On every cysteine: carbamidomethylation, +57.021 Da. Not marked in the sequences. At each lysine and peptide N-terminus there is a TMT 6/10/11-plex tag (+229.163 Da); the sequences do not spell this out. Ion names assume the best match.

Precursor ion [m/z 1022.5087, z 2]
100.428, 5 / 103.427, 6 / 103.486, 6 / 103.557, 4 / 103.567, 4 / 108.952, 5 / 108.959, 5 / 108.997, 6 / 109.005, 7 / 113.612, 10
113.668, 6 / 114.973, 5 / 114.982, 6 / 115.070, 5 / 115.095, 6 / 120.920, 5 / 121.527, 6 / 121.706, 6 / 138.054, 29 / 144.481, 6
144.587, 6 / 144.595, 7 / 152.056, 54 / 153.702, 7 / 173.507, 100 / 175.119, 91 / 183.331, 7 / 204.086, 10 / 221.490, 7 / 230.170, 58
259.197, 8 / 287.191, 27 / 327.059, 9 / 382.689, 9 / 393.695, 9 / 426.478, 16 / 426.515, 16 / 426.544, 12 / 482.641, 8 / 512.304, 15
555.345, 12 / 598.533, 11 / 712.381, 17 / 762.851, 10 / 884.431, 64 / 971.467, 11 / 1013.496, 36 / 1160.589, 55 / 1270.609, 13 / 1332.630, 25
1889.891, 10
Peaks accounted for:
- 175.119: y1
- 1160.589: y11
- 1332.630: y13
- 287.191: b1
- 512.304: b3
- 712.381: b5
- 884.431: b7
- 971.467: b8
- 1270.609: b11
- 259.197: a1
- 1013.496: p-18^2
- 230.170: intact tag
Candidate: GPQAEGDSEGLSQGLVDR (prob. 0.85)
Mods: only the fixed ones
Theoretical neutral mass: 2043.0072 Da
Precursor error: -2.1 ppm
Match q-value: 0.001
Protein match: Chromogranin-A (CHGA, P10645)
Protein positions: 196-213
Taxon: Homo sapiens
Stretches of unproven order: P2-Q3, A4-E5, G6-D7, E9-L11, S12-D17

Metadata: Organism(s): Homo sapiens. Experimental condition: material: pituitary tumour tissue; clinical group: non-functioning pituitary tumour; extract: TiO2 phosphopeptide enrichment; tmt channels: non-invasive/non-recurrent (126), invasive (127, 129), recurrent (130); fraction: bRPLC fraction 4. Protease: trypsin. Spectra were acquired by HCD fragmentation; the instrument was LTQ Orbitrap.